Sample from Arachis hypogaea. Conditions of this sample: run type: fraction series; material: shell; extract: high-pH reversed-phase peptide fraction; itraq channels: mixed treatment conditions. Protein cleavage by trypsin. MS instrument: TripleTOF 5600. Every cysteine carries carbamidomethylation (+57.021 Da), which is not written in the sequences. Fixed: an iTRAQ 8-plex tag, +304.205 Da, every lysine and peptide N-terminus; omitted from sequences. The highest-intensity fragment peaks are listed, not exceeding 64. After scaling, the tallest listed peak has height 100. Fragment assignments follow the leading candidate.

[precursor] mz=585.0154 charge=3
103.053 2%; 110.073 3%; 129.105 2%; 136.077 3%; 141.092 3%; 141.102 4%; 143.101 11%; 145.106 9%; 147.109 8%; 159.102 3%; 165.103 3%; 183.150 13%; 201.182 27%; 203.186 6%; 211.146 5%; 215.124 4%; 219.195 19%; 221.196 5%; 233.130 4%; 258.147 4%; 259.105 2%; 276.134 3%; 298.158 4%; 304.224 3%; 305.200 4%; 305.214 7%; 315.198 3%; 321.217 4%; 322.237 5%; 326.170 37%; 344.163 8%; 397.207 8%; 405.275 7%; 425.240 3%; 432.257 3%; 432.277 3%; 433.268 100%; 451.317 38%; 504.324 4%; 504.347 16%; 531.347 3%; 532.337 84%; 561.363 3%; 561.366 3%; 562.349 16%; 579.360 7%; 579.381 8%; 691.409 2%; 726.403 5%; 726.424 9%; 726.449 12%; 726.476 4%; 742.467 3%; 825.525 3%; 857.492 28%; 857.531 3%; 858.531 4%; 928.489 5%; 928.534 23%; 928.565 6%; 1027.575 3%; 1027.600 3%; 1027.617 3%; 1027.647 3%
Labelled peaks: internal FQ 276.134 | whole tag 305.214 | internal PID 326.170 | internal PIDA 397.207 | a1 405.275 | internal VPID 425.240 | b1 433.268 | y1 451.317 | a2 504.347 | b2 532.337 | y2-H2O 561.366 | y2-NH3 562.349 | y2 579.381 | y3 726.449 | b4 742.467 | y4 825.525 | b5 857.492 | b6 928.534 | b7 1027.617
Possible identities:
* QVPIDAVFQK | almost certain, 99%
PTMs: only the fixed ones | Molecular formula: C67[13C]14H133N19[15N]2O21 | Mass error: -8.6 ppm | Matched intensity: 62% | Cleavages seen: 8 of 9 | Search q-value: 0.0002 | Precursor neutral mass: 1752.024 Da